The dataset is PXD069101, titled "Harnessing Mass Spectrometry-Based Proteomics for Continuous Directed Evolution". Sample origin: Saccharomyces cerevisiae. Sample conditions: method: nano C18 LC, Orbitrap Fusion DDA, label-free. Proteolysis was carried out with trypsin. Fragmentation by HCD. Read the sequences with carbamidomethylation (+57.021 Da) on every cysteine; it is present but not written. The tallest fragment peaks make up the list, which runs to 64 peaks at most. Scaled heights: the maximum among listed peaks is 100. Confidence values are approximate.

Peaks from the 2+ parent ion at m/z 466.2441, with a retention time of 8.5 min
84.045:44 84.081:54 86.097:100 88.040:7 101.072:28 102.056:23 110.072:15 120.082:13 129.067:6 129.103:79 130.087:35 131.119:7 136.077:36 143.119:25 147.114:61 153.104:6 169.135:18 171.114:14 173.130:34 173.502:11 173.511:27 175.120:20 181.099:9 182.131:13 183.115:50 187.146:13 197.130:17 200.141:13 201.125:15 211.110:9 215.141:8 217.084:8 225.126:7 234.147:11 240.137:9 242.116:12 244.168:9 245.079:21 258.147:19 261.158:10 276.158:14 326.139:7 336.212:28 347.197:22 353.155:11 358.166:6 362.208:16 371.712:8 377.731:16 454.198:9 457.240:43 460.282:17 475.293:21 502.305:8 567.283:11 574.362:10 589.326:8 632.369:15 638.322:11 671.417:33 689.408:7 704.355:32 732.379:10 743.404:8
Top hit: QVDELAEK (99%)
Molecular formula: C39H66N10O16; Calculated mass: 930.4658 Da; Error: +8.4 ppm; Backbone bonds with an ion: 6 of 7; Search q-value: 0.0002; Protein match: Protein CAJ1 (CAJ1, P39101); Taxon: Saccharomyces cerevisiae; Measured neutral mass: 930.474 Da; Order not fixed by the main ion series: Q1-V2
Annotation:
86.10,immonium L/I
129.10,y1-H2O
147.11,y1
84.08,immonium K-NH3
84.05,immonium E-H2O
457.24,precursor-H2O²⁺
130.09,y1-NH3
704.36,y6
101.07,a1
102.06,immonium E
347.20,y3
258.15,y2-H2O
460.28,y4
276.16,y2
200.14,a2
567.28,b5-H2O
638.32,b6-H2O
211.11,b2-NH3
454.20,b4-H2O
589.33,y5
88.04,immonium D
326.14,b3-NH3
358.17,int(DEL)